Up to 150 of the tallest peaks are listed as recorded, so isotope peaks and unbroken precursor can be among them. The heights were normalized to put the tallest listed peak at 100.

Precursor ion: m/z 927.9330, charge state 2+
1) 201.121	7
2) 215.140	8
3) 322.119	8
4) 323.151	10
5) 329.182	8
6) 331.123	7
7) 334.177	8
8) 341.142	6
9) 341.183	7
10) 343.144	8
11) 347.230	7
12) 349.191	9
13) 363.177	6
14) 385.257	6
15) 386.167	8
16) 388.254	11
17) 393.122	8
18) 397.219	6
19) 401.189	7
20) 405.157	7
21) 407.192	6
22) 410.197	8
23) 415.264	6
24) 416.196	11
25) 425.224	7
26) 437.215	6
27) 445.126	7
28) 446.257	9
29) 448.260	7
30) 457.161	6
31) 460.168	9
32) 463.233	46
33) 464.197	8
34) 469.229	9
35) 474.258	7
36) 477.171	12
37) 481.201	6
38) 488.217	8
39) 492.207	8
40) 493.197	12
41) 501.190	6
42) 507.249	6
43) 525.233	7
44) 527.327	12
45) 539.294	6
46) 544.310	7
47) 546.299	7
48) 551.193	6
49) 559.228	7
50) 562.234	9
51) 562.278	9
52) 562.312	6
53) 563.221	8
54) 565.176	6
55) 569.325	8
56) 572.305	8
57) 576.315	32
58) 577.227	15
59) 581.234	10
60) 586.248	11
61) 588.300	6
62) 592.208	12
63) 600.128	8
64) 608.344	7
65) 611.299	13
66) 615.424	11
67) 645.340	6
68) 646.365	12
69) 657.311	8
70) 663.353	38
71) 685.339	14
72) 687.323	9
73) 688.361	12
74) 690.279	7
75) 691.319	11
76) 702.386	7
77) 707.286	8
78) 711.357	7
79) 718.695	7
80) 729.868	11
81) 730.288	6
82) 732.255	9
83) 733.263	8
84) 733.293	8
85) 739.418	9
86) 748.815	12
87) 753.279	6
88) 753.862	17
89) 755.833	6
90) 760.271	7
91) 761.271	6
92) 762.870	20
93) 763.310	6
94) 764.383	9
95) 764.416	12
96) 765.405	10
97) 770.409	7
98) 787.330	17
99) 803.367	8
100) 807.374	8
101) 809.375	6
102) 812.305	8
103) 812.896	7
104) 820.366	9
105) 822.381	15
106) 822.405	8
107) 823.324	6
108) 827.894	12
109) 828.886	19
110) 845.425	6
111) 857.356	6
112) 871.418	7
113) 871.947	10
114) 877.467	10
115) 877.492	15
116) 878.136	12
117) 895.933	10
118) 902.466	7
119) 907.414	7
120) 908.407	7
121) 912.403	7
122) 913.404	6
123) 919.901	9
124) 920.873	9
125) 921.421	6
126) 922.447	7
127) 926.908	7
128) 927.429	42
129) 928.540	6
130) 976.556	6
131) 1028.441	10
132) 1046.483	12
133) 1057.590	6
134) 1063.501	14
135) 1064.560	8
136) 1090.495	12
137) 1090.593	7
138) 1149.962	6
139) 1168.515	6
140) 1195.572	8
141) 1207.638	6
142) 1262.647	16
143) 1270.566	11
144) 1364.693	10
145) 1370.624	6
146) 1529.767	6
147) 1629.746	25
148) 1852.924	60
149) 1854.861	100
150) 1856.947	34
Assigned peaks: 201.121 = b2, 463.233 = y4, 576.315 = y5, 645.340 = y6-18, 663.353 = y6, 753.862 = y14-17^2, 764.383 = y7, 827.894 = y15^2, 877.492 = y8, 976.556 = y9, 1090.593 = y10, 1262.647 = y12
Peptide candidates: {"TVMC(cam)TGDNVLTSIC(cam)VGK": "highly likely"}
Mods: carbamidomethylation on C4 and carbamidomethylation on C14
Chemical formula: C75H131N21O27S3
Calculated monoisotopic mass: 1853.8685 Da
Explained intensity: 13%
Protein match: Probable cation-transporting ATPase C1672.11c (SPCC1672.11c, O74431)
Protein positions: 872-888
Protein's organism: Schizosaccharomyces pombe
Observed mass: 1853.851 Da
Order not shown by the fragments: T1-V2, M3-T5, G6-D7, C14-K17

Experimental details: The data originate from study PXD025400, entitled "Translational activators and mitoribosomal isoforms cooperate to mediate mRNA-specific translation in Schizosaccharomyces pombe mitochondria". Sample source (organism): Schizosaccharomyces pombe 927. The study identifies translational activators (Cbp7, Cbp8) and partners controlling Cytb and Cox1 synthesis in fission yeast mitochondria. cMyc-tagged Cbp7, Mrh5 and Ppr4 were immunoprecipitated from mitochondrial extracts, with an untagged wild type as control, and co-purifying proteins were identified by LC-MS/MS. The sample: material: mitochondria; extract: anti-cMyc immunoprecipitate. The digesting enzyme was trypsin. The mass spectrometer was timsTOF Pro.